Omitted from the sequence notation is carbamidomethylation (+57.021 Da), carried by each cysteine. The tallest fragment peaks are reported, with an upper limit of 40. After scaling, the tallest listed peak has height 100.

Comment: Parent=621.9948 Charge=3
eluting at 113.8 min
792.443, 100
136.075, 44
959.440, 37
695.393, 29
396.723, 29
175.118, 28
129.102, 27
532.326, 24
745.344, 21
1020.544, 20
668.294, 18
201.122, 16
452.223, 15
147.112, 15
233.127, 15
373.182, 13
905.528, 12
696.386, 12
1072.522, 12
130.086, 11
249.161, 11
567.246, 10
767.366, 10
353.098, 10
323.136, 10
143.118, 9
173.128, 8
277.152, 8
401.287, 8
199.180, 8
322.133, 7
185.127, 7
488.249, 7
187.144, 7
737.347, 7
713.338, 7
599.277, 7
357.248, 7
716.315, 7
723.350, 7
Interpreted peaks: immonium Y at 136.08, y1 at 175.12, b6(2+) at 373.18, y6(2+) at 396.72, y3 at 401.29, b4 at 488.25, y4 at 532.33, b5-NH3 at 599.28, y5 at 695.39, b12-H2O(2+) at 723.35, b6 at 745.34, y6 at 792.44, y7 at 905.53, b8 at 959.44, y8 at 1020.54, b9 at 1072.52
Peptide call: KDPFQEVDLPYMLLR - firm, 99%
Chemical formula: C86H134N20O24S
Calculated monoisotopic mass: 1862.9601 Da
Precursor mass error: +1.3 ppm
Intensity explained: 60%
Cleavages seen: 9 of 14
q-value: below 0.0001
Species: Bacillus atrophaeus
Observed mass: 1862.963 Da

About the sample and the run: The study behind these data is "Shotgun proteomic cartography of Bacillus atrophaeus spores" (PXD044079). Organism(s): Bacillus atrophaeus ATCC 9372. Conditions of this sample: strain: ATCC 9372; material: spores; extract: SDS-PAGE single band, trypsin digest. Proteolysis was carried out with trypsin. Source instrument: Q Exactive HF.